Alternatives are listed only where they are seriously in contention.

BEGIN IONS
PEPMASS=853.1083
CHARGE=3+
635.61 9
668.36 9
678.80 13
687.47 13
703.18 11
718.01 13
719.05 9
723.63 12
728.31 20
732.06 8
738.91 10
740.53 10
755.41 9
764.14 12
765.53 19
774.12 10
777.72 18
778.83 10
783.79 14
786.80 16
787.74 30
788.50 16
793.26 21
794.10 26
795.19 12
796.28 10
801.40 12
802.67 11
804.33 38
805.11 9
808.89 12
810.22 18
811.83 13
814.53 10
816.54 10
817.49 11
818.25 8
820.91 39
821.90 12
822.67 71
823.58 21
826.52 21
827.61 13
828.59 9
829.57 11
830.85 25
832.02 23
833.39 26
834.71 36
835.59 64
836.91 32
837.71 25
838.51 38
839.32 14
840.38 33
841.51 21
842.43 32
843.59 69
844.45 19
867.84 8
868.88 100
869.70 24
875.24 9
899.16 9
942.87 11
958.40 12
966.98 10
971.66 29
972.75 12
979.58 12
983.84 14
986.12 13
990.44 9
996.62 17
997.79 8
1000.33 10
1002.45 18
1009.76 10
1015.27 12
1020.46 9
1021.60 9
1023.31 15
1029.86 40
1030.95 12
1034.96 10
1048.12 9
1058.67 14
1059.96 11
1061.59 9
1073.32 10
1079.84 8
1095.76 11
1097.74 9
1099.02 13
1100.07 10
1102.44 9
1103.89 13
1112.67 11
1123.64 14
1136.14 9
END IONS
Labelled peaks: 868.88 [y17^2], 1029.86 [y20^2], 794.10 [b16^2], 842.43 [b17^2], 971.66 [b19^2 or y9]
Rank 1: VVLTSPPQPPSPVAESPEEEGVSPK (90%)
Modified residues: none
Calculated monoisotopic mass: 2556.2959 Da
Precursor error: +2.8 ppm
Explained intensity: 13%
Bond coverage: 4 of 24
Precursor neutral mass: 2556.303 Da
Order not fixed by the main ion series: V1-S5, P6-Q8, P9-S16, E18-K25

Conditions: Sample: Selaginella moellendorffii. Sample details: run type: fraction series; material: green tissue; extract: native protein extract, size exclusion chromatography; fraction: SEC fraction 06. Digestion was done with trypsin. Mass spectrometer used: Orbitrap Fusion Lumos. Fragment m/z values are accurate only to about 0.5.